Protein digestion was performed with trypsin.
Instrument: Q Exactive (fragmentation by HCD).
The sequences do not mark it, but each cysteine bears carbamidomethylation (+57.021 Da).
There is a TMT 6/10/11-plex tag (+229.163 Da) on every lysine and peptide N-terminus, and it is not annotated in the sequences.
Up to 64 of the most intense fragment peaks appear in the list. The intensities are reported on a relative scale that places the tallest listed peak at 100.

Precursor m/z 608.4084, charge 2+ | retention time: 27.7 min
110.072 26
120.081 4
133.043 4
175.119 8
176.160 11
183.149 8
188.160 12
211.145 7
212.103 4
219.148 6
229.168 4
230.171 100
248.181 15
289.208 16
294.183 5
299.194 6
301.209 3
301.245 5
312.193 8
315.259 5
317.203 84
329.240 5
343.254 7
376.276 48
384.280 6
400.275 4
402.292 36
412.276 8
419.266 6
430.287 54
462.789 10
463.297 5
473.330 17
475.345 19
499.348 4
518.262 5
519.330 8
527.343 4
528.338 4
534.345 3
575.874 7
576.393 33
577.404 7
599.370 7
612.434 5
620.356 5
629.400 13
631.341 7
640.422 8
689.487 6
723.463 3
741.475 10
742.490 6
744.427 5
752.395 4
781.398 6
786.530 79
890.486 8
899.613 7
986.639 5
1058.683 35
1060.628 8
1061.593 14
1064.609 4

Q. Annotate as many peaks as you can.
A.
376.276	y1 +K
475.345	y2 +V
576.393	y3 +T
786.530	y5 +PI
899.613	y6 +I
317.203	b1 +S
430.287	b2 +I
527.343	b3 +P
640.422	b4 +I
741.475	b5 +T
412.276	b2-H2O
723.463	b5-H2O
289.208	a1
402.292	a2
499.348	a3
612.434	a4
183.149	int(IP-CO)
211.145	int(IP)
294.183	int(PIT-H2O)
312.193	int(PIT)
230.171	cleaved tag

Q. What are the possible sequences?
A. SIPITVK - probable, 95%

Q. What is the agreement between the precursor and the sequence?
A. Calculated m/z 608.4075 implies an error of +1.5 ppm.

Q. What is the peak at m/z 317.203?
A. m/z: 317.203 | Ion: b1 | Description: the first residue (S), charge 1+

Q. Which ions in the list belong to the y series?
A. y1, y2, y3, y5 and y6.